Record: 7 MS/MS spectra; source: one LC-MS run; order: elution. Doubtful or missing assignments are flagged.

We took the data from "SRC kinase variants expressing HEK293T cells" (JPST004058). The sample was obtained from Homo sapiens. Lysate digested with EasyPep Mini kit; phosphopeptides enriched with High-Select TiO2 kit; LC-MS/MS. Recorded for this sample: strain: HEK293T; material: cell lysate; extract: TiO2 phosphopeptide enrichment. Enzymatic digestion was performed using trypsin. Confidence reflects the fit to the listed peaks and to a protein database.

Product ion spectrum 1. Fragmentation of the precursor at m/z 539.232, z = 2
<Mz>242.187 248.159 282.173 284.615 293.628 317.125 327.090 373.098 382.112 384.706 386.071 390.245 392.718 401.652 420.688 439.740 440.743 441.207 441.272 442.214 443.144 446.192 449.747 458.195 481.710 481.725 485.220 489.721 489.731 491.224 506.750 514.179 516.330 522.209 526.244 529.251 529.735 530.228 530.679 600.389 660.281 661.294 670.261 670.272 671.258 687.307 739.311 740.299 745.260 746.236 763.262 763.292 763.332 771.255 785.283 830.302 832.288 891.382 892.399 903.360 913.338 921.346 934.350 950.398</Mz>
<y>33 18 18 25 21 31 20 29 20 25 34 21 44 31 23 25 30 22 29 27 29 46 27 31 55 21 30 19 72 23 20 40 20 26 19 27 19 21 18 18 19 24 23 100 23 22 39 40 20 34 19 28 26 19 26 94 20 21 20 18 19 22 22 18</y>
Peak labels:
y2 +TK 248.159
y7 921.346
b3 +RY(ph)N 514.179
b5 +VG 670.272
b6 +C(cam) 830.302
y6-NH3 661.294
y7-H2O 903.360
b7-H2O 913.338
precursor-H2O++ 530.228
Peptide call: RY(ph)NVGC(cam)TK - possible

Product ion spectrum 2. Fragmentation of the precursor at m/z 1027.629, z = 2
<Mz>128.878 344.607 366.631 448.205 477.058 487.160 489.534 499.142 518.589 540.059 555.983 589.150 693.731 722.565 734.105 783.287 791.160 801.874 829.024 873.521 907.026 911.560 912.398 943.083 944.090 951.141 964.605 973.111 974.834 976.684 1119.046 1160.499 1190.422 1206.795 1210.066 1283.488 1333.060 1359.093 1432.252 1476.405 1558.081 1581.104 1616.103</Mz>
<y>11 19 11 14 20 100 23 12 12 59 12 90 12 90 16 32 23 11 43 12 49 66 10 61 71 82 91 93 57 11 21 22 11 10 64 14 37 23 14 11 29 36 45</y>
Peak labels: no ion series assigned
Peptide call: not identified

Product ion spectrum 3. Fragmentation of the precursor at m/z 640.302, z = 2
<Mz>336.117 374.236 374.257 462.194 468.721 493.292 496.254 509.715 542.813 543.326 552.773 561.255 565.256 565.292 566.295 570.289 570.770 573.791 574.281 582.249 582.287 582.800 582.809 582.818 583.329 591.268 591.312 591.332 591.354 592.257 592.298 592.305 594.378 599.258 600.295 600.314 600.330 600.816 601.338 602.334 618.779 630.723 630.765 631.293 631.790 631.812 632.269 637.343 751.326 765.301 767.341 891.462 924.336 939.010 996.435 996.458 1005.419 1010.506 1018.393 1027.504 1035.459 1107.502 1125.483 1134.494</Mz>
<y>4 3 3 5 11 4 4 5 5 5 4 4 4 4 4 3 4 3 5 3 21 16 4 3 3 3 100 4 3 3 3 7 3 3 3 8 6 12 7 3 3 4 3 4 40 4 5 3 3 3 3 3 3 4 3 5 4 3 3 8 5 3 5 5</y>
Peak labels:
y10 1107.502
b10 996.435
precursor-H2O++ 631.293
precursor-NH3++ 631.790
Peptide call: TASTSFEASNHK - unlikely

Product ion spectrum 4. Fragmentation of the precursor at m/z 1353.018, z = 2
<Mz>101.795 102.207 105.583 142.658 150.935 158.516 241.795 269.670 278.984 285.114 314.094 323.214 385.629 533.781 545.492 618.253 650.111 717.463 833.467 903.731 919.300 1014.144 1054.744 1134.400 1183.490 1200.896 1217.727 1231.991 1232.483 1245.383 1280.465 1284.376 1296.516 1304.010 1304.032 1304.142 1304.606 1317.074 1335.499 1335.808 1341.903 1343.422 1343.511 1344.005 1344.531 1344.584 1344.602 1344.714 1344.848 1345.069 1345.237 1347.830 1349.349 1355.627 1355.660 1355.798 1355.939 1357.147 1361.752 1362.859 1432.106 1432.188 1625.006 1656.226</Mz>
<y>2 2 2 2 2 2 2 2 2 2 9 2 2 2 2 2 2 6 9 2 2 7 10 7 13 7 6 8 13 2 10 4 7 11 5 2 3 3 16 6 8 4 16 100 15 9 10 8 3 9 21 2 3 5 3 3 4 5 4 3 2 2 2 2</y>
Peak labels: no ion series assigned
Peptide call: no confident match

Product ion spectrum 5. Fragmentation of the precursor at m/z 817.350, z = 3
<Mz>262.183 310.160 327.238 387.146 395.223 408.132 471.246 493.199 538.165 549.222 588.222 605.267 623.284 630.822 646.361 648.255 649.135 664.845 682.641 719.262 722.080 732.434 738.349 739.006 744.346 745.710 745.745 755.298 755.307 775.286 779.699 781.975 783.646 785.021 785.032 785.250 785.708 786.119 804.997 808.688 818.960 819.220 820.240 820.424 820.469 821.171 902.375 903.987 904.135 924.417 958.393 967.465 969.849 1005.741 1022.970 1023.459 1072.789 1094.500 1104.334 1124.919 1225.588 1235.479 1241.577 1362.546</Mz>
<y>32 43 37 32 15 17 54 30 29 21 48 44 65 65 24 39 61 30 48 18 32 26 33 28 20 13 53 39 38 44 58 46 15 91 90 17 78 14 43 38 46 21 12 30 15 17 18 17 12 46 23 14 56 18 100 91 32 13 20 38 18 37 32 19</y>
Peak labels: no ion series assigned
Peptide call: no reliable match

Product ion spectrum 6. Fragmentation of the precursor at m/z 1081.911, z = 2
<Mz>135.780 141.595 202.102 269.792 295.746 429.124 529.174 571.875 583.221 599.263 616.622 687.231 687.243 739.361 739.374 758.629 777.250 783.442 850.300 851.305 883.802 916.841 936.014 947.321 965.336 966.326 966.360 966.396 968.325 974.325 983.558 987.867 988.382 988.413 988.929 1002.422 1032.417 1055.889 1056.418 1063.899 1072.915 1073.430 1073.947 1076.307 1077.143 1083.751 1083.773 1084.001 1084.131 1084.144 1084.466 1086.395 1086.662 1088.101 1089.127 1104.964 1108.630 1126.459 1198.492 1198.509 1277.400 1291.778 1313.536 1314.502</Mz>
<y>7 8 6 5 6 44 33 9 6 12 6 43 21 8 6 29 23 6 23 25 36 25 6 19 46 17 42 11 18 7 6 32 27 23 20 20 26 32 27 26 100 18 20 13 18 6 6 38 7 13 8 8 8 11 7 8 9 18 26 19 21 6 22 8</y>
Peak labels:
y9 1198.492
y10 +D 1313.536
y15++ 987.867
b4 529.174
b6 +SA 687.243
b7 +Y 850.300
b8 +D 965.336
b8-H2O 947.321
precursor-H2O++ 1072.915
internal PY(ph)SAYD 777.250
b7 M+1 851.305
Peptide call: STPY(ph)SAYDPETY(ph)TGHWK - probable
Share of listed intensity explained: 31%
Cleavages seen: 5 of 16
Protein: tRNA (uracil-5-)-methyltransferase homolog A (TRMT2A, Q8IZ69)
Location: 298-314
Taxon: Homo sapiens

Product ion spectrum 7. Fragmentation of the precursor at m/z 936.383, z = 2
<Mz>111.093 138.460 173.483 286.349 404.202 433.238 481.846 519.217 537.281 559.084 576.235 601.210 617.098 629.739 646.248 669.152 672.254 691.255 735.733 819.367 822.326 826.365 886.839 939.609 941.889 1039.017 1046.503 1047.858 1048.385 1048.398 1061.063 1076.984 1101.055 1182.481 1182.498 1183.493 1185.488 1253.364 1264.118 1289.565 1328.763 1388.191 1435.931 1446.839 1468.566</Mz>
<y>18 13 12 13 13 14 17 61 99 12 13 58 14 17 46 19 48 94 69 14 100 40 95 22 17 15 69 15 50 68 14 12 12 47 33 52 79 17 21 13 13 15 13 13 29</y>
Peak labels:
y3 +C(cam)PK 404.202
y4 +D 519.217
y13++ 886.839
b4 576.235
b11 1468.566
Peptide call: VC(cam)C(cam)RAC(cam)C(cam)LLC(cam)DC(cam)PK - possible